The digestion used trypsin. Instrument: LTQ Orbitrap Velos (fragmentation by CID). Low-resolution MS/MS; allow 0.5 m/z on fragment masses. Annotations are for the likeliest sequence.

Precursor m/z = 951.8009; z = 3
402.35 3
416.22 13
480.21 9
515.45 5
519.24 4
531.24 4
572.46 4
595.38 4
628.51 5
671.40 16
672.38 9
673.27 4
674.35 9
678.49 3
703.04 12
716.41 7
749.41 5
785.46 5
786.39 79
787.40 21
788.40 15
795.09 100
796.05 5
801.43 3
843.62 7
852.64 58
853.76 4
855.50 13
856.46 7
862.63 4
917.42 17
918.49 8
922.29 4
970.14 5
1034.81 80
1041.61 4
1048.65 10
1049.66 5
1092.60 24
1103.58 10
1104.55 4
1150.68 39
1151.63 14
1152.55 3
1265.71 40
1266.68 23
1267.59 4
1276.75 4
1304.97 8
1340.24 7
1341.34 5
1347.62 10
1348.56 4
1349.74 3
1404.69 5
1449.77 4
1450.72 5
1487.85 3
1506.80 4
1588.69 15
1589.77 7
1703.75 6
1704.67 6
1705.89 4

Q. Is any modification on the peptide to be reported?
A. Yes. Reportable: a TMT 6/10/11-plex tag on the N-terminus.

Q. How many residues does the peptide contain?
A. 25 residues in total.

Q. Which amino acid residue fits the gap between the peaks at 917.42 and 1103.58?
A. Observed difference: 186.16. Matching residue: tryptophan (W). Residue mass: 186.08.

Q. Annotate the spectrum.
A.
mz,ion
402.35,b(2)
416.22,y(4)
572.46,b(4)
671.40,b(5)
672.38,b(5)+i
674.35,y(11)²⁺
703.04,y(12)²⁺
716.41,b(13)-H2O²⁺
786.39,b(6)
787.40,b(6)+i
788.40,y(7)
795.09,y(14)²⁺
852.64,y(15)²⁺
855.50,a(7)
917.42,y(8)
918.49,y(8)+i
1034.81,y(19)²⁺
1103.58,y(9)
1104.55,y(9)+i
1150.68,b(10)
1151.63,b(10)+i
1265.71,b(11)
1266.68,b(11)+i
1304.97,b(23)²⁺
1340.24,b(24)²⁺
1347.62,y(11)
1348.56,y(11)+i
1404.69,y(12)
1449.77,b(13)
1506.80,b(14)
1588.69,y(14)
1589.77,y(14)+i
1703.75,y(15)
1704.67,y(15)+i

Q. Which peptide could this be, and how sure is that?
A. [TMT6plex]-GDIGVDPGPIDPSGPFWEDQEGLAR
Chance of being right: 0.99
Close rivals: -